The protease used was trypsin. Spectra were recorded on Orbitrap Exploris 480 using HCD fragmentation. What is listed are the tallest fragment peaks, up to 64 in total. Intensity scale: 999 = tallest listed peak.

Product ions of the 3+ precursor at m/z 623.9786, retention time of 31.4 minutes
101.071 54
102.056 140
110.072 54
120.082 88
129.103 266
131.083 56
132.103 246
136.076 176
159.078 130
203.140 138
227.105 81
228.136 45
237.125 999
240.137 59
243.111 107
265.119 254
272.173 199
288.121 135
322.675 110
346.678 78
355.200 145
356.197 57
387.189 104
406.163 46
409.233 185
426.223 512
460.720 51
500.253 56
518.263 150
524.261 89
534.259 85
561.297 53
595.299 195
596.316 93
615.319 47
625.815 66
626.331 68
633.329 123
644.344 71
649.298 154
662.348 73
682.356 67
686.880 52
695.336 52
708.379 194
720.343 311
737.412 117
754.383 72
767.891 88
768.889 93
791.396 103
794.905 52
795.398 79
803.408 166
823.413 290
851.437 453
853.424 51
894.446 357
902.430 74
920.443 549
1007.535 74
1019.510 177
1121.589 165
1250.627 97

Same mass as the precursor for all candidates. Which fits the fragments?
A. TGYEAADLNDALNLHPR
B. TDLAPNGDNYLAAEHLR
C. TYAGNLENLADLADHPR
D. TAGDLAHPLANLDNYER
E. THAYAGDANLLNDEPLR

C (TYAGNLENLADLADHPR). For the b and y ions, the match counts are 3 for A, 0 for B, 16 for C, 0 for D and 0 for E.

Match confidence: confident
Fragment assignments:
272.17	y2
409.23	y3
524.26	y4
595.30	y5
708.38	y6
823.41	y7
894.45	y8
1007.54	y9
1121.59	y10
561.30	y10++
1250.63	y11
625.82	y11++
682.36	y12++
767.89	y14++
803.41	y15++
265.12	b2
794.91	y15-NH3++
237.13	a2
243.11	internal AGN
356.20	internal AGNL
102.06	immonium E
110.07	immonium H
136.08	immonium Y